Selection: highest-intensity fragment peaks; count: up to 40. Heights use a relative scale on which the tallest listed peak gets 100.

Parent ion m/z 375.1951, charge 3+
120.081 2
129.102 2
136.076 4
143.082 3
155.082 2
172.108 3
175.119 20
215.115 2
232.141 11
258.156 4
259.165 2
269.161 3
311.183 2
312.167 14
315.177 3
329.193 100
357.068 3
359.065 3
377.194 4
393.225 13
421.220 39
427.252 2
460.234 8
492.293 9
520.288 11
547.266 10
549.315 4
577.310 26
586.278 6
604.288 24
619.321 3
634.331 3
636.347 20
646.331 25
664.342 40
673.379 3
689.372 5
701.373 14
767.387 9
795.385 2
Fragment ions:
| m/z | ion |
|---|---|
| 175.12 | y1 +R |
| 232.14 | y2 +G |
| 329.19 | y3 +P |
| 460.23 | y4 +M |
| 547.27 | y5 +S |
| 604.29 | y6 +G |
| 258.16 | b2 +RT |
| 421.22 | b3 +Y |
| 520.29 | b4 +V |
| 577.31 | b5 +G |
| 664.34 | b6 +S |
| 795.39 | b7 +M |
| 215.12 | y2-NH3 |
| 311.18 | y3-H2O |
| 312.17 | y3-NH3 |
| 586.28 | y6-H2O |
| 646.33 | b6-H2O |
| 393.23 | a3 |
| 492.29 | a4 |
| 549.32 | a5 |
| 636.35 | a6 |
| 767.39 | a7 |
| 155.08 | internal-PG |
| 136.08 | Y immonium |
Possible peptides:
* RTYVGSMPGR | 99%
Modifications: none; Chemical formula: C47H78N16O14S; Precursor error: +2.7 ppm; Matched intensity: 88%; Bonds covered: 8 of 9; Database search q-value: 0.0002; From protein: Lon protease homolog 2, peroxisomal (LONP2, Q86WA8); Precursor neutral mass: 1122.563 Da; Order taken from the database: R1-T2

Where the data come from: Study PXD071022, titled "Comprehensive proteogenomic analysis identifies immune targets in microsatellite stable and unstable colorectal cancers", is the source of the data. Taxonomy: Homo sapiens. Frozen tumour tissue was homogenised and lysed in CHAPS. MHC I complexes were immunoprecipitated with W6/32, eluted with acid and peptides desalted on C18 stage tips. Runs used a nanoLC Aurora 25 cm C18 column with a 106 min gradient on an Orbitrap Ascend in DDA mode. Conditions of this sample: material: primary tumor tissue (colon); clinical group: colorectal adenocarcinoma; extract: HLA class I peptides (W6/32 immunoprecipitation). The samples were not digested with a protease. What were the spectra measured on? Orbitrap Ascend.